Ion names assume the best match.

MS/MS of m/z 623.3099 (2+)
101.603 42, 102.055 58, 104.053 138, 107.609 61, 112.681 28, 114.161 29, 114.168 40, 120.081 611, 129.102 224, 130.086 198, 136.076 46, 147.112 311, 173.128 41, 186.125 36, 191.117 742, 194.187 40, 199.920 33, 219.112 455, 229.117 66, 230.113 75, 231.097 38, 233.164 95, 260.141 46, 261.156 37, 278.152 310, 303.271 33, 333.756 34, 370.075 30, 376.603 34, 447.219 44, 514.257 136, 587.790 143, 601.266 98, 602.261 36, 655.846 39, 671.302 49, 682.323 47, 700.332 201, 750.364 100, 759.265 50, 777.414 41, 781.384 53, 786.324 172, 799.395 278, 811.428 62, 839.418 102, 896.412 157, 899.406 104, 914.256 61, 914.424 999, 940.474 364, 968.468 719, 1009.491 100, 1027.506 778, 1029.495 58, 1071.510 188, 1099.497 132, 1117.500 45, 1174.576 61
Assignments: 147.112 -> y1, 278.152 -> y2, 601.266 -> y5, 700.332 -> y6, 799.395 -> y7, 914.424 -> y8, 1027.506 -> y9, 514.257 -> y9^2, 1174.576 -> y10, 587.790 -> y10^2, 219.112 -> b2, 447.219 -> b4, 968.468 -> b9, 129.102 -> y1-H2O, 130.086 -> y1-NH3, 260.141 -> y2-H2O, 682.323 -> y6-H2O, 781.384 -> y7-H2O, 896.412 -> y8-H2O, 1009.491 -> y9-H2O, 191.117 -> a2, 940.474 -> a9, 229.117 -> int. ID, 104.053 -> imm(M), 120.081 -> imm(F)
Candidate peptides:
1. AFIDVVTAEMK and a sodium ion in place of a proton (+21.982 Da), position not fixed by the fragments - 90%
Protein's organism: Blautia producta; Neutral mass: 1244.605 Da

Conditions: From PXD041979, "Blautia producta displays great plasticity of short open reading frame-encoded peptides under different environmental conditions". Material from Blautia producta ATCC 27340 = DSM 2950 was analysed. Digestion was done with trypsin. These are HCD spectra.